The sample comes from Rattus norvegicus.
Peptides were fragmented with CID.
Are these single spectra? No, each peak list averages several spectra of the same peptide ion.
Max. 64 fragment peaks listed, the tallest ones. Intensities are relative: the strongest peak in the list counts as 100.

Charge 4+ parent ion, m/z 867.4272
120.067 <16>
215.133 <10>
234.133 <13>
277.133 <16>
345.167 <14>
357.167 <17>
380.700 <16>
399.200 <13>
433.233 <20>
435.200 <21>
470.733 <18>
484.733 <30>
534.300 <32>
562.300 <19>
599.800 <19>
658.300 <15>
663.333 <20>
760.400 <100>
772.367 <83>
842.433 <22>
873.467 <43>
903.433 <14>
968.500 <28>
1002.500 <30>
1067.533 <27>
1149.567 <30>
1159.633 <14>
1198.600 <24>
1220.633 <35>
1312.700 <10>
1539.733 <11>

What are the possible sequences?
SAIRDDNPVVMLENELMYGVAFELPTEAQSK
Posterior probability: 99%

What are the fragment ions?
y3-NH3 = 345.167 | y7++ = 380.700 | y4 = 433.233 | b8++ = 435.200 | b9++ = 484.733 | y5 = 562.300 | b11++ = 599.800 | b6 = 658.300 | y6 = 663.333 | y7 = 760.400 | b7 = 772.367 | b15++ = 842.433 | y8 = 873.467 | b9 = 968.500 | y9 = 1002.500 | b10 = 1067.533 | y10 = 1149.567 | b11 = 1198.600 | y11 = 1220.633 | y14 = 1539.733

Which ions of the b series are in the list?
b6, b7, b8, b9, b10, b11 and b15.

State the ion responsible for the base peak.
m/z 760.400 corresponds to y7, i.e. the last 7 residues (PTEAQSK), charge 1+.

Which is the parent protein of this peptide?
Pyruvate dehydrogenase E1 component subunit beta, mitochondrial (Pdhb, P49432), residues 189 to 219.